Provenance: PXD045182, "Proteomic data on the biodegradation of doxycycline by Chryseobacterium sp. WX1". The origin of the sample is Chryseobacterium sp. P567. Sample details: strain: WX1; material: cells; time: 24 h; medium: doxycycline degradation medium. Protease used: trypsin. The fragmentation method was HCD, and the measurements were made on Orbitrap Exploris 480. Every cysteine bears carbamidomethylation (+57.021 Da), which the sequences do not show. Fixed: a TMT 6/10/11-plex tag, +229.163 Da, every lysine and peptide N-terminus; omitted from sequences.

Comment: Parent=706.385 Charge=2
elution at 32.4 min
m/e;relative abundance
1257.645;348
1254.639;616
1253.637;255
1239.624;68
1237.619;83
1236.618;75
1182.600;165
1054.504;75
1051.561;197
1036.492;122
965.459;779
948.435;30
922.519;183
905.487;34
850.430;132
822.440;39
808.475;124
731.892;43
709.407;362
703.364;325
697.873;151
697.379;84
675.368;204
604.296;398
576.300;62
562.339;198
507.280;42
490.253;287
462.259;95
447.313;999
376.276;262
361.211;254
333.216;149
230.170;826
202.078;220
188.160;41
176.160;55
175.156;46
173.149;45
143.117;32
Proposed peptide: MENVFDAK, 0.99
Formula: C57[13C]8H104N12[15N]2O18S
Monoisotopic mass: 1410.7583 Da
Share of listed intensity explained: 74%
Backbone bonds with an ion: 7 of 7
Fragment ions:
y1	376.276
y2	447.313
y3	562.339
y4	709.407
y5	808.475
y6	922.519
y7	1051.561
b1	361.211
b2	490.253
b3	604.296
b4	703.364
b5	850.430
b6	965.459
b7	1036.492
y6-NH3	905.487
b6-NH3	948.435
a1	333.216
a2	462.259
a3	576.300
a4	675.368
a5	822.440
prec-H2O 2+	697.379
prec-NH3 2+	697.873
intact tag	230.170